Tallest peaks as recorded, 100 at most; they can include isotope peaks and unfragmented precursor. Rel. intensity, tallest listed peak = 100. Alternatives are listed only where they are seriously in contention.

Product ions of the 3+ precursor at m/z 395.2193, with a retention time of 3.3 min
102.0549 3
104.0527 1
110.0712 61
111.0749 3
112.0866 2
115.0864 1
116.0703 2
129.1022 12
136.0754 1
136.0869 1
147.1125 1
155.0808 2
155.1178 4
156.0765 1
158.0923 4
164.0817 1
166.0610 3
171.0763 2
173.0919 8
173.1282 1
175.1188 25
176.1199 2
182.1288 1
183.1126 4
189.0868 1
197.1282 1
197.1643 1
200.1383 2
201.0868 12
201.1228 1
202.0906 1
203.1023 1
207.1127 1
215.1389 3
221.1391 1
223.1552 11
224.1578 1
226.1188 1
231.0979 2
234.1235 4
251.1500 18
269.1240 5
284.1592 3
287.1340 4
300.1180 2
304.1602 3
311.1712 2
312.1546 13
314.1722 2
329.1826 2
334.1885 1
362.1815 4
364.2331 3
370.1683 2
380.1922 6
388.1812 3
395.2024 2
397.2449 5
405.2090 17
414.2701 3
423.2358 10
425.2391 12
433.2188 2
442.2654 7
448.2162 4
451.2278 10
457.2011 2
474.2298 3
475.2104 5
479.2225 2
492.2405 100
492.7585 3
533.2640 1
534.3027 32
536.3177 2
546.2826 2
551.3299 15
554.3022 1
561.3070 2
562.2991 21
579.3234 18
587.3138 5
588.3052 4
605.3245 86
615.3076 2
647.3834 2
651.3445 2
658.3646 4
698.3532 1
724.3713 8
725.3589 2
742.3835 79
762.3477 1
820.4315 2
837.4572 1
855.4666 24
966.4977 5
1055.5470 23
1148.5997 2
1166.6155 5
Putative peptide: KAELHLSTER
Est. probability: 99%
Other contenders: none found
Mass error: +0.3 ppm; Matched intensity: 82%; Bonds covered: 9 of 9; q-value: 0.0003; Residues whose order the peaks leave open: none
Fragment annotation: 492.2405 (y4), 605.3245 (y5), 742.3835 (y6), 110.0712 (Imm-H), 175.1188 (y1), 855.4666 (y7), 1055.5470 (y9), 562.2991 (b5-NH3), 251.1500 (internal LH), 579.3234 (b5), 405.2090 (y3), 551.3299 (a5), 312.1546 (b3-NH3), 201.0868 (internal AE), 425.2391 (b4-NH3), 223.1552 (internal LH-CO), 451.2278 (internal AELH), 173.0919 (internal AE-CO), 724.3713 (y6-H2O), 442.2654 (b4), 380.1922 (internal ELH), 966.4977 (y8-H2O), 475.2104 (y4-NH3), 587.3138 (y5-H2O), 183.1126 (b2-NH3), 287.1340 (y2-NH3), 362.1815 (internal ELH-H2O), 158.0923 (y1-NH3), 304.1602 (y2), 474.2298 (y4-H2O), 111.0749 (Imm-H M+1), 414.2701 (a4), 492.7585 (y8++), 102.0549 (Imm-E), 364.2331 (internal LHL), 388.1812 (y3-NH3), 725.3589 (y6-NH3), 329.1826 (b3), 231.0979 (internal TE), 176.1199 (y1 M+1), 112.0866 (Imm-R-NH3), 171.0763 (internal ST-H2O), 311.1712 (b3-H2O), 200.1383 (b2), 314.1722 (internal AEL), 837.4572 (y7-H2O), 202.0906 (internal AE M+1), 173.1282 (internal LS-CO), 189.0868 (internal ST), 224.1578 (internal LH-CO M+1), 201.1228 (internal LS), 182.1288 (b2-H2O), 203.1023 (internal TE-CO)

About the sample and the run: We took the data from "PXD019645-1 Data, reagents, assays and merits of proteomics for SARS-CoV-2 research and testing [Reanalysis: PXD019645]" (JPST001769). Proteins were cut into peptides with trypsin. Measurements were performed with Orbitrap Fusion Lumos as the instrument.